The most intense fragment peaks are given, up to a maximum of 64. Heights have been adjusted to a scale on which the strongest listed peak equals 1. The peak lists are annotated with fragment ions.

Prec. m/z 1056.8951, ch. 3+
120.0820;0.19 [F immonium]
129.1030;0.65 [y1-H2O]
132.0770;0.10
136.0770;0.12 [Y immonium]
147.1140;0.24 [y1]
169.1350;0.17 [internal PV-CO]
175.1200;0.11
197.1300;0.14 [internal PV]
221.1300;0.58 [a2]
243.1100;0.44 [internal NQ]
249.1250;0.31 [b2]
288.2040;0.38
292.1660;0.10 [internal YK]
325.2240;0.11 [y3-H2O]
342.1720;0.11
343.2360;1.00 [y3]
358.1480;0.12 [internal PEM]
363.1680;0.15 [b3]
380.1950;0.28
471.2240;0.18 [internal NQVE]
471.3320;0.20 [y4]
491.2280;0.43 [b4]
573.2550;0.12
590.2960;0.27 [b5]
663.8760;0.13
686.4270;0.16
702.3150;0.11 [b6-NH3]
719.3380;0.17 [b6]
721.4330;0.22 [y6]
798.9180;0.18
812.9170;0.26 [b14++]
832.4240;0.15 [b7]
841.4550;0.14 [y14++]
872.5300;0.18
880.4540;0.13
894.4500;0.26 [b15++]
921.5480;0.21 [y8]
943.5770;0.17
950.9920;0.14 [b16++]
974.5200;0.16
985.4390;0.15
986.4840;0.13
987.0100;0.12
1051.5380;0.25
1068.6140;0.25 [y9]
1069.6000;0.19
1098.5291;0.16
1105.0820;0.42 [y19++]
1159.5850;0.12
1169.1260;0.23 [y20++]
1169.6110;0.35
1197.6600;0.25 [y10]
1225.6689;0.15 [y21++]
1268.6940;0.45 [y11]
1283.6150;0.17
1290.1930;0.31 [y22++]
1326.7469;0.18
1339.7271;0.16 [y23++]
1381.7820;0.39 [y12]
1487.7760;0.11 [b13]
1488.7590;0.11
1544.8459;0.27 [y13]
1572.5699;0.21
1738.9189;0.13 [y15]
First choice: TFNQVEIKPEMIGHYLAEFSISYKPVK, 0.99
Modified residues: none; Formula: C148H226N34O41S; Monoisotopic mass: 3167.6365 Da; Matched intensity: 70%; Cleavages seen: 19 of 26; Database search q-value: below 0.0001; Order not shown by the fragments: T1-F2, P9-I12, S20-I21, S22-Y23, P25-V26

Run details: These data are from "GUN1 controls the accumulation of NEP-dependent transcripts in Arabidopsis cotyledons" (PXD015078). The sample comes from Arabidopsis thaliana. Conditions of this sample: strain: Col-0; genotype: wild type; material: seedlings (cotyledons); treatment: lincomycin; time: 6 days after sowing; extract: soluble protein fraction. The protease here was trypsin. Spectrometer: Q Exactive.